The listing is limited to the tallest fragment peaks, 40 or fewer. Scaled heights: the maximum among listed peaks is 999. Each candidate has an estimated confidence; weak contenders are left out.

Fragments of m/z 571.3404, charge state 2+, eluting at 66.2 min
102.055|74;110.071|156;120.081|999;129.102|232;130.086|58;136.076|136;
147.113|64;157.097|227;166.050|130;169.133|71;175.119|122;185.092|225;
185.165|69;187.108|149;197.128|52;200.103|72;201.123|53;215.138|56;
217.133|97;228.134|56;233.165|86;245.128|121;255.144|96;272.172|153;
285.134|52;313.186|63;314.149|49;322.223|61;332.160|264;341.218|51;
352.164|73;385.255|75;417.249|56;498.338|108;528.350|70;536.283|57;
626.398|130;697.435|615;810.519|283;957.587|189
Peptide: SPFIAQILPR
Match probability: 0.99
Alternatives: none
PTMs: none
Formula: C54H88N14O13
Precursor mass error: +0.6 ppm
Backbone bonds with an ion: 8 of 9
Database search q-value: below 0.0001
Protein's organism: Drosophila melanogaster
Residues whose order the peaks leave open: S1-P2
Peaks accounted for: imm. F (120.081) | a2 (157.097) | y1 (175.119) | b2 (185.092) | int. AQ (200.103) | int. PF-CO (217.133) | int. PF (245.128) | y2-NH3 (255.144) | y2 (272.172) | int. IAQ (313.186) | b3-H2O (314.149) | b3 (332.160) | y3 (385.255) | y4 (498.338) | y5 (626.398) | y6 (697.435) | y7 (810.519) | y8 (957.587)

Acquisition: The biological material was derived from Drosophila melanogaster. Protein digestion was performed with trypsin. MS instrument: Q Exactive | fragmentation: HCD.